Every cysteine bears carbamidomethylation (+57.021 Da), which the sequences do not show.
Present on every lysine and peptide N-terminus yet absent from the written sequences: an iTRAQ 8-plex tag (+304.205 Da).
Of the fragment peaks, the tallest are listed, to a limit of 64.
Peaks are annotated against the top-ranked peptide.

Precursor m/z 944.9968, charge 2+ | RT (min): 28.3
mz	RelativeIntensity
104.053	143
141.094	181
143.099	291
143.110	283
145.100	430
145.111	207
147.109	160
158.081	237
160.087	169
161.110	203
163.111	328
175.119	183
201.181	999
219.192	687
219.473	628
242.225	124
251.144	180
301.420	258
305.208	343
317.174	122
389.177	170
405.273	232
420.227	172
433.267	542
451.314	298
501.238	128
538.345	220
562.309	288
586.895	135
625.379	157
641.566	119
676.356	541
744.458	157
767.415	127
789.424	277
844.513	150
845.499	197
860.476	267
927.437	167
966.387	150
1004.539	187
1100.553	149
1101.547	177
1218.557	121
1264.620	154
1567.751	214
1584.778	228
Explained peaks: imm M 104.053, a1 405.273, b1 433.267, y1 451.314, y2 538.345, b2 562.309, y3 625.379, b3 676.356, b5 860.476, b7 1004.539, y8 1100.553, y8 iso1 1101.547, b9 1264.620
First choice: QENLASGMESSK
Confidence in the match: 0.99
Precursor mass error: -1.6 ppm
Cleavages seen: 9 of 11
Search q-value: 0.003
Order not shown by the fragments: S6-G7, M8-E9

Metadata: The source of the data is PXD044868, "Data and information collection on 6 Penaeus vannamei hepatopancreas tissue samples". Sample origin: Penaeus vannamei. The sample: material: hepatopancreas; treatment: white spot syndrome virus infection; time: 12 h post infection. The peptides come from proteins digested with trypsin. Note that the instrument was Q Exactive HF.